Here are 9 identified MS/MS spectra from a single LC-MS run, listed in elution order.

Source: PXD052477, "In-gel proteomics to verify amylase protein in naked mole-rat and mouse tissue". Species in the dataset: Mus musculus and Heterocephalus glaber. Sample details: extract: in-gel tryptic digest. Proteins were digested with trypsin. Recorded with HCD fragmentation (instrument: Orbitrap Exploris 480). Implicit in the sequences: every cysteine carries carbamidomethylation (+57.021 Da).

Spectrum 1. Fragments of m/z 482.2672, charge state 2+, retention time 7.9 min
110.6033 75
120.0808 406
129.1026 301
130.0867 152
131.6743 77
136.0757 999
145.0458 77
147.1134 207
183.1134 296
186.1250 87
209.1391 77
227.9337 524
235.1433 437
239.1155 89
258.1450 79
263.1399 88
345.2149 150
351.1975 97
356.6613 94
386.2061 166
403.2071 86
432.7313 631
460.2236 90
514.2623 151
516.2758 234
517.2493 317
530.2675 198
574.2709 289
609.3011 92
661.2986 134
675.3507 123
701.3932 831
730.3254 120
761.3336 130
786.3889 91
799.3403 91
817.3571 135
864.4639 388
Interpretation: VYGKGNPTK
Confidence in the match: very likely
Chemical formula: C43H70N12O13
Theoretical neutral mass: 962.5185 Da
Mass error: +1.4 ppm
Observed mass: 962.520 Da
Fragment assignments: {"Y immonium": 136.0757, "y7": 701.3932, "y8(2+)": 432.7313, "a2": 235.1433, "y8": 864.4639, "y1-H2O": 129.1026, "y5": 516.2758, "y1": 147.1134, "y1-NH3": 130.0867, "y3": 345.2149, "y7(2+)": 351.1975, "b2": 263.1399, "GK internal": 186.1250}

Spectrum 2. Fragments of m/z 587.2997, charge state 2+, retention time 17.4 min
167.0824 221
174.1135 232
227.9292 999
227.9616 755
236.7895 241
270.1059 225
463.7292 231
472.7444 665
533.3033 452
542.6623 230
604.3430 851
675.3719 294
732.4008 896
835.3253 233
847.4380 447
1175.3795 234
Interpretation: ATGPDGAATVASR
Confidence in the match: near certain
Chemical formula: C47H80N16O19
Theoretical neutral mass: 1172.5786 Da
Mass error: +5.3 ppm
Observed mass: 1172.585 Da
Fragment assignments: {"y8": 732.4008, "y6": 604.3430, "y10(2+)": 472.7444, "y5": 533.3033, "y9": 847.4380, "y7": 675.3719}

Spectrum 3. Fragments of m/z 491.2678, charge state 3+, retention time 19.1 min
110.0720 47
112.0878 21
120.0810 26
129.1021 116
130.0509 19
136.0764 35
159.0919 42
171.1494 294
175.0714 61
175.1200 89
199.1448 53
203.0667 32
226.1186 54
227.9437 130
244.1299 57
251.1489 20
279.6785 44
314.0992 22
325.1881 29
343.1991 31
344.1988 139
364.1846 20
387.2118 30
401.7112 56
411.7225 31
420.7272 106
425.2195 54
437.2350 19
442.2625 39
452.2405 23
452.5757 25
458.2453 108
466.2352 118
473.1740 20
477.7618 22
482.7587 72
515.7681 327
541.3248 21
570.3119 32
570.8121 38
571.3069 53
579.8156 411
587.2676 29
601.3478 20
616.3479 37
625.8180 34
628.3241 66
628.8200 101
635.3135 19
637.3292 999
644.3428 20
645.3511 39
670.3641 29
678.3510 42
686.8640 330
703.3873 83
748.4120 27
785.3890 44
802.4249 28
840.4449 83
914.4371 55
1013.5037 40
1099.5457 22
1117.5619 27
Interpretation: VVDKVEDEVQRR
Confidence in the match: near certain
Chemical formula: C61H106N20O22
Theoretical neutral mass: 1470.7791 Da
Mass error: +1.7 ppm
Observed mass: 1470.782 Da
Fragment assignments: {"y10(2+)": 637.3292, "y9(2+)": 579.8156, "y11(2+)": 686.8640, "y8(2+)": 515.7681, "a2": 171.1494, "y5(2+)": 344.1988, "y7(2+)": 466.2352, "y11(3+)": 458.2453, "y10-NH3(2+)": 628.8200, "y1": 175.1200, "y10-H2O(2+)": 628.3241, "DK internal": 244.1299, "y6(2+)": 401.7112, "b8": 914.4371, "y10(3+)": 425.2195, "y9-NH3(2+)": 571.3069, "b2": 199.1448, "b7": 785.3890, "y4(2+)": 279.6785, "y11-NH3(2+)": 678.3510, "b9": 1013.5037, "b4": 442.2625, "y9-H2O(2+)": 570.8121, "VDK internal": 343.1991, "b6": 670.3641, "y6": 802.4249, "b5": 541.3248, "R-NH3 immonium": 112.0878}

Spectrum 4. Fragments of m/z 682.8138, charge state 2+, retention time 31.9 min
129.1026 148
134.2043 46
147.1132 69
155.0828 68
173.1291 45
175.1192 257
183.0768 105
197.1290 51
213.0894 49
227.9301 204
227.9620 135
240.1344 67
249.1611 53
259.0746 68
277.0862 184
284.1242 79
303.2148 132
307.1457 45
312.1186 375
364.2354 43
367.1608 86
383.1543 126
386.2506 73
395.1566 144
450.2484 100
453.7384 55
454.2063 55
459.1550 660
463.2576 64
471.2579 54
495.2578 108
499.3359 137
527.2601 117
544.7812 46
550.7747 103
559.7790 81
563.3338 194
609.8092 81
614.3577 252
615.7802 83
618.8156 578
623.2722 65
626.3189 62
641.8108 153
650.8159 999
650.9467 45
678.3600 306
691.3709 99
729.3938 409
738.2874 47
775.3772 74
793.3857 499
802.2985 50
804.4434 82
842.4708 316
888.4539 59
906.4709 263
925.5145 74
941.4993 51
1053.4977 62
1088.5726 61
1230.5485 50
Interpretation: [Gln->pyro-Glu]-QAEM[Oxidation]LDDLM[Oxidation]KR
Confidence in the match: near certain
Chemical formula: C55H93N15O21S2
Theoretical neutral mass: 1363.6112 Da
Mass error: +1.4 ppm
Observed mass: 1363.613 Da
Fragment assignments: {"parent-CH4SO(2+)": 650.8159, "b4": 459.1550, "y6": 793.3857, "y6-CH4SO": 729.3938, "b3": 312.1186, "y7-CH4SO": 842.4708, "y5": 678.3600, "y7": 906.4709, "y1": 175.1192, "y5-CH4SO": 614.3577, "y4": 563.3338, "b4-CH4SO": 395.1566, "y4-CH4SO": 499.3359, "y2": 303.2148, "y8(2+)": 527.2601, "y8-CH4SO(2+)": 495.2578, "b2": 183.0768, "y3": 450.2484, "a3": 284.1242, "y6-H2O": 775.3772, "y3-CH4SO": 386.2506, "a2": 155.0828, "y8": 1053.4977, "y7-H2O": 888.4539, "y7(2+)": 453.7384, "b7": 802.2985}

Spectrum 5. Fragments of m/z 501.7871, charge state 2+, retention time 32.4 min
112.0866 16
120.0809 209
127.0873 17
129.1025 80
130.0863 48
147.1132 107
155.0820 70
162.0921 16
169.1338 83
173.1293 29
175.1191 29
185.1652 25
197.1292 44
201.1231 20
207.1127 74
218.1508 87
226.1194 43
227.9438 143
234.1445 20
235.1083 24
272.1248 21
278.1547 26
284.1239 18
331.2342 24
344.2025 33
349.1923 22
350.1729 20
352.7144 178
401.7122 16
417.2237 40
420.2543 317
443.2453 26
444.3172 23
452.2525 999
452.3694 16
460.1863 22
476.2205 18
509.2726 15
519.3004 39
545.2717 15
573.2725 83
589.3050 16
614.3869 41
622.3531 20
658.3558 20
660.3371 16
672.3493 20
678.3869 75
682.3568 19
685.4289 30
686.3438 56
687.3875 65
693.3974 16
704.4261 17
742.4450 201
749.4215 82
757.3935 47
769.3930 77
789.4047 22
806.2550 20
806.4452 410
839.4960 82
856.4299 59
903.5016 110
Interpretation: VPGASM[Oxidation]LLAK
Confidence in the match: near certain
Chemical formula: C44H79N11O13S
Theoretical neutral mass: 1001.5580 Da
Mass error: +1.7 ppm
Observed mass: 1001.560 Da
Fragment assignments: {"y9(2+)": 452.2525, "y8": 806.4452, "y9-CH4SO(2+)": 420.2543, "y8-CH4SO": 742.4450, "y9": 903.5016, "y1": 147.1132, "y2": 218.1508, "a2": 169.1338, "PGASM[Oxidation]L internal": 573.2725, "y9-CH4SO": 839.4960, "y7": 749.4215, "y1-H2O": 129.1025, "y6": 678.3869, "PG internal": 155.0820, "y1-NH3": 130.0863, "b2": 197.1292, "PGA internal": 226.1194, "y6-CH4SO": 614.3869, "y7-CH4SO": 685.4289, "y9-H2O(2+)": 443.2453, "y3": 331.2342, "y4": 444.3172, "PGASM[Oxidation] internal": 460.1863, "y2-NH3": 201.1231, "PG-CO internal": 127.0873}
Likely also present: FSSYVAAMK, charge 2, m/z 502.25; its peaks: b2 235.1083, y2 278.1547, y3 349.1923, y5 519.3004, y6 682.3568, y7 769.3930, y8 856.4299

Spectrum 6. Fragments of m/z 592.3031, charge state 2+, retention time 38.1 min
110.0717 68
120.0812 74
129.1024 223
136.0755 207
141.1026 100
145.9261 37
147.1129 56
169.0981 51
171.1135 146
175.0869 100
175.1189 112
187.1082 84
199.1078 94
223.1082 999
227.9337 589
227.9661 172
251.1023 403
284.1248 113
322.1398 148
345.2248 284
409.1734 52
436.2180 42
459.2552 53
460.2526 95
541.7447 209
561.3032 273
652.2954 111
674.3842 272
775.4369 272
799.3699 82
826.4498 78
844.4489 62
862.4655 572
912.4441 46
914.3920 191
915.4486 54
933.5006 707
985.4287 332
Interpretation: SYASTLTDLGR
Confidence in the match: near certain
Chemical formula: C50H82N14O19
Theoretical neutral mass: 1182.5881 Da
Mass error: +3.0 ppm
Observed mass: 1182.592 Da
Fragment assignments: {"a2": 223.1082, "y9": 933.5006, "y8": 862.4655, "b2": 251.1023, "y3": 345.2248, "y5": 561.3032, "y6": 674.3842, "y7": 775.4369, "Y immonium": 136.0755, "b3": 322.1398, "LG internal": 171.1135, "y1": 175.1189, "y4": 460.2526, "y8-H2O": 844.4489, "b4": 409.1734}

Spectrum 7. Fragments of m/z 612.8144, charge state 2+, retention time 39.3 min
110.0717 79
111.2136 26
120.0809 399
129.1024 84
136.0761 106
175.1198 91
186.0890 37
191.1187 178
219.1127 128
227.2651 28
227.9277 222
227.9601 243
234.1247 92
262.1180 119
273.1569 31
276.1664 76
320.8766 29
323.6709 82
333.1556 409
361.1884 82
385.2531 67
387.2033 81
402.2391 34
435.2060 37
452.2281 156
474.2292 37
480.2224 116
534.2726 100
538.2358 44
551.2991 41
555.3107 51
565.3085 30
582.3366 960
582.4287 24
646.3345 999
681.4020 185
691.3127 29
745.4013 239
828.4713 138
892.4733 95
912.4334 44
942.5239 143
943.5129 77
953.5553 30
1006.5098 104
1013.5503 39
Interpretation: FANFVPM[Oxidation]GVAR
Confidence in the match: near certain
Chemical formula: C56H85N15O14S
Theoretical neutral mass: 1223.6121 Da
Mass error: +1.7 ppm
Observed mass: 1223.614 Da
Fragment assignments: {"y6": 646.3345, "y6-CH4SO": 582.3366, "b3": 333.1556, "F immonium": 120.0809, "y7": 745.4013, "y7-CH4SO": 681.4020, "a2": 191.1187, "a4": 452.2281, "y8-CH4SO": 828.4713, "b2": 219.1127, "NF internal": 262.1180, "b4": 480.2224, "y9": 1006.5098, "y8": 892.4733, "NF-CO internal": 234.1247, "y1": 175.1198, "y6(2+)": 323.6709, "NFV internal": 361.1884, "y10-CH4SO": 1013.5503, "AN internal": 186.0890, "y4": 402.2391}

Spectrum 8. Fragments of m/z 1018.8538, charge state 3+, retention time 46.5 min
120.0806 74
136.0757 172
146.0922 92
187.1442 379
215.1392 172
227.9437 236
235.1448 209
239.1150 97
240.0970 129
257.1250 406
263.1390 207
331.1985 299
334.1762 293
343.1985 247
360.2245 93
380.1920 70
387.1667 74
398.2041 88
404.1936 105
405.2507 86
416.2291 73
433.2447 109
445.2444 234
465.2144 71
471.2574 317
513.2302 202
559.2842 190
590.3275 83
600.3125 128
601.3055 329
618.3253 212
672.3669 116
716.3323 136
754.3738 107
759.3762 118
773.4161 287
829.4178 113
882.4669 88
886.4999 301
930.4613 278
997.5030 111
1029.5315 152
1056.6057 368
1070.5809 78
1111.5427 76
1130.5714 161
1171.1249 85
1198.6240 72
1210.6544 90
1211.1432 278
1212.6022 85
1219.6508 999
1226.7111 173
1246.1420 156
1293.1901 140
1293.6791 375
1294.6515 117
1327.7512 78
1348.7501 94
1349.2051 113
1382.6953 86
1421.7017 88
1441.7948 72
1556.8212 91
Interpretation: YVAVMPPHIGEQPLTGAYTVTLDGQGPSR
Confidence in the match: very likely
Chemical formula: C136H212N36O42S
Theoretical neutral mass: 3053.5281 Da
Mass error: +3.8 ppm
Observed mass: 3053.540 Da
Fragment assignments: {"y6": 601.3055, "b3": 334.1762, "y9": 930.4613, "LTGA internal": 343.1985, "a2": 235.1448, "b2": 263.1390, "Y immonium": 136.0757, "y11": 1130.5714, "y24(2+)": 1246.1420, "y10": 1029.5315, "y7": 716.3323, "y8": 829.4178, "b4": 433.2447, "y14": 1421.7017, "a4": 405.2507, "y4": 416.2291}

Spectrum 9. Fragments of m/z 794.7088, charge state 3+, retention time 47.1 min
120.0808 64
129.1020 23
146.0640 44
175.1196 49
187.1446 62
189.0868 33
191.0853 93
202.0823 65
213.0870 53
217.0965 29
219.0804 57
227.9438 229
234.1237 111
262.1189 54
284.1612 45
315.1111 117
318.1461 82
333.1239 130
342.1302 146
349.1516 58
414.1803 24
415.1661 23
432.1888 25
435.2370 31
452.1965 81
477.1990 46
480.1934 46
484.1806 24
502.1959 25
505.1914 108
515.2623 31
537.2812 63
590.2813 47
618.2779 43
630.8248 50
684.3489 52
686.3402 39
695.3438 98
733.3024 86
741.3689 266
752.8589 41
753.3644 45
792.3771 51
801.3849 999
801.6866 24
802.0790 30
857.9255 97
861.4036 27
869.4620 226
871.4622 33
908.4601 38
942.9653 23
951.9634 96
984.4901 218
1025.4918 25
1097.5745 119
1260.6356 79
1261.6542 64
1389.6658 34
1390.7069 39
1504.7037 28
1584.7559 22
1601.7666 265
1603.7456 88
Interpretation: MSNFSTIPDEYLDKGFSFQR
Confidence in the match: near certain
Chemical formula: C107H156N26O34S
Theoretical neutral mass: 2381.0998 Da
Mass error: +2.0 ppm
Observed mass: 2381.105 Da
Fragment assignments: {"y13(2+)": 801.3849, "y6": 741.3689, "y13": 1601.7666, "y7": 869.4620, "y8": 984.4901, "PDE internal": 342.1302, "b3": 333.1239, "y9": 1097.5745, "b3-H2O": 315.1111, "NF-CO internal": 234.1237, "PDEY internal": 505.1914, "y11(2+)": 695.3438, "y14(2+)": 857.9255, "y16(2+)": 951.9634, "a2": 191.0853, "PDEYLD internal": 733.3024, "a4": 452.1965, "y10": 1260.6356, "SN internal": 202.0823, "F immonium": 120.0808, "y4": 537.2812, "SNF internal": 349.1516, "b2": 219.0804, "NF internal": 262.1189, "PD internal": 213.0870, "y5": 684.3489, "y13-H2O(2+)": 792.3771, "y10(2+)": 630.8248, "y1": 175.1196, "b4": 480.1934, "y12(2+) M+1": 753.3644, "PDEYL internal": 618.2779, "y12(2+)": 752.8589, "y11-H2O(2+)": 686.3402, "y15(2+)": 908.4601, "y11": 1389.6658, "ST internal": 189.0868, "y7(2+)": 435.2370, "y12": 1504.7037, "y17(2+)": 1025.4918, "y16-H2O(2+)": 942.9653, "y13-NH3": 1584.7559}